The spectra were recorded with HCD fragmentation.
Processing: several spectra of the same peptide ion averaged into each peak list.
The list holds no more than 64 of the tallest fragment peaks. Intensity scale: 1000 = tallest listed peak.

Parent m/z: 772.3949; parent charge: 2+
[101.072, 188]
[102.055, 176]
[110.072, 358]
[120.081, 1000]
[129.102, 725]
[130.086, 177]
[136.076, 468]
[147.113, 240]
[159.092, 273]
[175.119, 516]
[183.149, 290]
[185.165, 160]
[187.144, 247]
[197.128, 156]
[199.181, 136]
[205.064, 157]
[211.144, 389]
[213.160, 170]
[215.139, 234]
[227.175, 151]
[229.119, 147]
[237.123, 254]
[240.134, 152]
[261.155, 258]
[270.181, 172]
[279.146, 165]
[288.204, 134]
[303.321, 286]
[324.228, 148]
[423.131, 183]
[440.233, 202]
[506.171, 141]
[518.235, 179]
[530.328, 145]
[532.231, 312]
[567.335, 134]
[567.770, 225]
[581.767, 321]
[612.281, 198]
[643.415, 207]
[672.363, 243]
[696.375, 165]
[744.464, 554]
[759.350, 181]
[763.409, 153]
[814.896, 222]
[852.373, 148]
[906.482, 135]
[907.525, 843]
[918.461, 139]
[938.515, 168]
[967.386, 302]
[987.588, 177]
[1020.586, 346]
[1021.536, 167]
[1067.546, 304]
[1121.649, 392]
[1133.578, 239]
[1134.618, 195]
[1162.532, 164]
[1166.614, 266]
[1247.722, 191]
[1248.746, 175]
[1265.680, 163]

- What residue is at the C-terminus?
  R, arginine.

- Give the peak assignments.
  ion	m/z
immonium E	102.055
immonium Y	136.076
immonium W	159.092
y1	175.119
b2	205.064
y2	288.204
b3	423.131
b4-H2O	506.171
y4	530.328
y5	643.415
y6	744.464
y7	907.525
y9	1121.649

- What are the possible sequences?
  M[+15.9949]GW[+31.9898]TLYTLELLR
Assignment confidence: 99%

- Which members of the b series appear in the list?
  b2 and b3.

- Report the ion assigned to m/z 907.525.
  Peak m/z 907.525 -> y7: the last 7 residues (YTLELLR), charge 1+.